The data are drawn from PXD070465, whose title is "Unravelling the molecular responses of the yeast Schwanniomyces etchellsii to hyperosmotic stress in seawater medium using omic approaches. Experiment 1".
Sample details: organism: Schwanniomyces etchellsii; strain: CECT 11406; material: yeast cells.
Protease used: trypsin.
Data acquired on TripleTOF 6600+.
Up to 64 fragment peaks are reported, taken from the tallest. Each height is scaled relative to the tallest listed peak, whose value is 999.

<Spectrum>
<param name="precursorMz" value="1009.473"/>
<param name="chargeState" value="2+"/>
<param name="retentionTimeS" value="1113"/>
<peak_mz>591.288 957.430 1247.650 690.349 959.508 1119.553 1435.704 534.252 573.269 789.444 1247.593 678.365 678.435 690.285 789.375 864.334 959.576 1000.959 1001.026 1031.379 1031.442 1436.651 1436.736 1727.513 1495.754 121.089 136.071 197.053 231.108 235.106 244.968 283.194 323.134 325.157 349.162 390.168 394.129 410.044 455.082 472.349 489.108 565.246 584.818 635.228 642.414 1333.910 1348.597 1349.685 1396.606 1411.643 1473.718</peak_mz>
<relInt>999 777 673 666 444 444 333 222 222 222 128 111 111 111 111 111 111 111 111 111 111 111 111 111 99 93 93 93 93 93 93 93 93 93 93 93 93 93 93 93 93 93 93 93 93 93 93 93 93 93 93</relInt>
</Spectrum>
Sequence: FGAYGSSTQC[+57.0215]GLVVGGGGTSR, probability 0.90
Chemical formula: C84H132N26O30S
Matched intensity: 38%
Bonds covered: 6 of 20
Fragment assignments: 565.246 b6-H2O; 573.269 y7-H2O; 591.288 y7; 690.349 y8; 959.508 y11; 1000.959 p-NH3^2; 1119.553 y12; 1247.593 y13; 1435.704 y15